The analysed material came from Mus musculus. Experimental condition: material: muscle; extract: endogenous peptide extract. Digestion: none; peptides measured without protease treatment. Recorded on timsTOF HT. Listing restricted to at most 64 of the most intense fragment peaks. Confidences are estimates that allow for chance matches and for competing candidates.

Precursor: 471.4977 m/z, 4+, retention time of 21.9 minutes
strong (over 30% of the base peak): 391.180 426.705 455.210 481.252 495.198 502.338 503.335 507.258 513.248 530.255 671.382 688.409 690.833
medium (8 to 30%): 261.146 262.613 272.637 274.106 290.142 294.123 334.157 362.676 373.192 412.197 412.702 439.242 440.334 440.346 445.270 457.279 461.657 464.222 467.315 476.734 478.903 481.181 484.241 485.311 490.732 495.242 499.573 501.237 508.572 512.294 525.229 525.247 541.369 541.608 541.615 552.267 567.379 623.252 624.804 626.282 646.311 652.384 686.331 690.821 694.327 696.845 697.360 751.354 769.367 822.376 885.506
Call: SAAKGDHGGAGANTWRLLT (90%)
Modifications: none
Elemental formula: C80H127N27O26
Monoisotopic mass: 1881.9446 Da
Mass error: +9.1 ppm
Explained intensity: 35%
Protein match: Cytochrome c oxidase subunit 6A2, mitochondrial (Cox6a2, P43023)
Protein's organism: Mus musculus
Marked peaks: b9 2+ 391.180, y5 688.409, b11 2+ 455.210, y4 502.338, b16 3+ 513.248, b6 530.255, y5-NH3 671.382, b10 2+ 426.705, b7 2+ 334.157, b16 2+ 769.367, b12 2+ 490.732, y4-NH3 485.311, y7-H2O 885.506, b8 2+ 362.676